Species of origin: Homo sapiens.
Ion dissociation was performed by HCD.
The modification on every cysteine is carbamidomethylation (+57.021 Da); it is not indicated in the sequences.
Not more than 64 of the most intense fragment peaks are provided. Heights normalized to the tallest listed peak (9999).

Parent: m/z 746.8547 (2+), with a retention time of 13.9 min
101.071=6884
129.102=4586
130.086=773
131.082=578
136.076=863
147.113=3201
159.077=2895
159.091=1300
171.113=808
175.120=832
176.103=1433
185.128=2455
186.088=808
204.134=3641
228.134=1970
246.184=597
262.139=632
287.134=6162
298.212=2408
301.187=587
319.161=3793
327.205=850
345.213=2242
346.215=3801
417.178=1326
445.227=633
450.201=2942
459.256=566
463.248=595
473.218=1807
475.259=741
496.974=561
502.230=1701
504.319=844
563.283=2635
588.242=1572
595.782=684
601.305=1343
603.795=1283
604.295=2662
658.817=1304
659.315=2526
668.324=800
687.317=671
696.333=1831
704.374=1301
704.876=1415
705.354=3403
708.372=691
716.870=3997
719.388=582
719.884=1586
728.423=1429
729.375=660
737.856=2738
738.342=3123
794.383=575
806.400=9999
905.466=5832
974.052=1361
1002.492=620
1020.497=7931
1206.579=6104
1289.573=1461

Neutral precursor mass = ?
The expression (m/z − 1.00728) × 2 evaluates to 1491.695 Da.

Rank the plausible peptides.
1. TGQWDVTTERDGK: 99%

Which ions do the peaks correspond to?
* 806.400 = y7
* 1020.497 = y9
* 101.071 = imm. Q
* 287.134 = b3
* 1206.579 = y10
* 905.466 = y8
* 129.102 = y1-H2O
* 319.161 = y3
* 204.134 = y2
* 705.354 = y6
* 147.113 = y1
* 738.342 = precursor-NH3(2+)
* 159.077 = b2
* 737.856 = precursor-H2O(2+)
* 604.295 = y5
* 659.315 = y11-NH3(2+)
* 696.333 = y12(2+)
* 473.218 = b4
* 502.230 = y9-NH3(2+)
* 588.242 = b5
* 1289.573 = b11
* 658.817 = y11-H2O(2+)
* 159.091 = imm. W
* 603.795 = y10(2+)
* 186.088 = int. GQ
* 130.086 = y1-NH3
* 475.259 = y4
* 687.317 = b6
* 1002.492 = y9-H2O
* 131.082 = a2

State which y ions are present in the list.
y1, y2, y3, y4, y5, y6, y7, y8, y9, y10 and y12.

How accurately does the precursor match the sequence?
Calculated m/z 746.8550 implies an error of -0.4 ppm.

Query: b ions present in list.
b2, b3, b4, b5, b6 and b11.

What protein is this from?
Flavin-containing monooxygenase 3 (FMO3, P31513), residues 122 to 134.